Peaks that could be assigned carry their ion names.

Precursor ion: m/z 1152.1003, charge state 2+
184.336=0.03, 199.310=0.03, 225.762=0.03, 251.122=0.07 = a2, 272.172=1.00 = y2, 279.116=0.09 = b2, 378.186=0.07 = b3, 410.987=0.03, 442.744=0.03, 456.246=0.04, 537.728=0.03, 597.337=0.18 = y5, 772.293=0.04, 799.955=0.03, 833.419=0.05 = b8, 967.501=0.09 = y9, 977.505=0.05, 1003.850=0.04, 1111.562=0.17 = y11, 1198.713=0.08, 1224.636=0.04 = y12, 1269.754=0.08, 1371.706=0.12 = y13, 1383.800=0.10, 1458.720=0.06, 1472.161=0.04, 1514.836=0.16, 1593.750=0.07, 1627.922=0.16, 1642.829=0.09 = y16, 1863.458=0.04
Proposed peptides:
- FMVLGLGDVFLGSPCAVPLDPR, probability 90%
PTMs: none; Chemical formula: C106H167N25O28S2; Calculated monoisotopic mass: 2302.1854 Da; Error: +0.3 ppm; Matched intensity: 62%; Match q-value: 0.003; Protein: Urea amidolyase (DUR1,2, P32528); Protein's organism: Saccharomyces cerevisiae; Order taken from the database: F1-M2, L4-L6, G7-D8, G12-S13, P14-V17, P18-D20, P21-R22

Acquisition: The sample material stems from Saccharomyces cerevisiae. Conditions of this sample: material: affinity pull-down eluate. Proteins were proteolysed with trypsin. Mass spectrometer used: Orbitrap Fusion Lumos. The software merged each recognised isotope cluster into one peak at charge 1.